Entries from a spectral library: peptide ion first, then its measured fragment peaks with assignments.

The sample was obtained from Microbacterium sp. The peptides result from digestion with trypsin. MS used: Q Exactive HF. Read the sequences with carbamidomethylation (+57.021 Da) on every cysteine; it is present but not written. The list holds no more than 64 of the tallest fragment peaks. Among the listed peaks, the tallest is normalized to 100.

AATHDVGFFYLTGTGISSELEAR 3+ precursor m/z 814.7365
175.119|55 y1
215.138|15 int(LT)
242.114|16
246.156|58 y2
381.194|17 b4
704.366|25 y6
791.387|100 y7
799.370|26 b8
904.475|19 y8
918.437|17
946.444|65 b9
961.492|71 y9
1062.536|23 y10
1109.498|60 b10
1119.569|26 y11
1202.581|19 y12-18
1213.003|18
1220.601|16 y12
1222.601|17 b11
Match probability: 0.99